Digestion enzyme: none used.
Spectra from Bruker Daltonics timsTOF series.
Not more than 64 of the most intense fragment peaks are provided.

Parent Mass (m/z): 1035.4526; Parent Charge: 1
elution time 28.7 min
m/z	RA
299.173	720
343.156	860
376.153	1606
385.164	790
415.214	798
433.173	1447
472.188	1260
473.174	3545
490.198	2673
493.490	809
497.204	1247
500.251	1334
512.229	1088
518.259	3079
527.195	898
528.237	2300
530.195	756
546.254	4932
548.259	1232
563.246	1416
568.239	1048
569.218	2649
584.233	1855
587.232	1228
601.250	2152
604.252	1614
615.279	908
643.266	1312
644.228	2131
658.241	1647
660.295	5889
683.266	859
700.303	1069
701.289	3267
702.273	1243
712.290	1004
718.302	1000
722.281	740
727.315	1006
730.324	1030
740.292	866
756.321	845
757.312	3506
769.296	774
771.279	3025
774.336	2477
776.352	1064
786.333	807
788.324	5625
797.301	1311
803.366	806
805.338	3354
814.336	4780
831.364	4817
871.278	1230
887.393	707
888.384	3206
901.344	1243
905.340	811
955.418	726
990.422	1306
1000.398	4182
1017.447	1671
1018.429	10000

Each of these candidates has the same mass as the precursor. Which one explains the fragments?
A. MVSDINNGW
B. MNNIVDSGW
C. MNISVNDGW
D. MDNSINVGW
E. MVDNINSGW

Candidate A. Matched fragment ions of the b and y series: 9 for A, 3 for B, 2 for C, 2 for D and 3 for E.

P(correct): 0.99
Identified fragments: precursor-NH3 1018.429 | b_6 660.295 | b_5 546.254 | b_8 831.364 | b_8-NH3 814.336 | y_4-NH3 473.174 | b_7-NH3 757.312 | y_7 805.338 | y_6-NH3 701.289 | a_5 518.259 | y_4 490.198 | b_7 774.336 | b_5-H2O 528.237 | precursor-H2O 1017.447 | y_3 376.153 | b_4 433.173 | b_6-NH3 643.266 | y_4-H2O 472.188 | y_6-H2O 700.303 | y_6 718.302 | DIN internal 343.156 | b_7-H2O 756.321 | a_8 803.366 | VSDI internal 415.214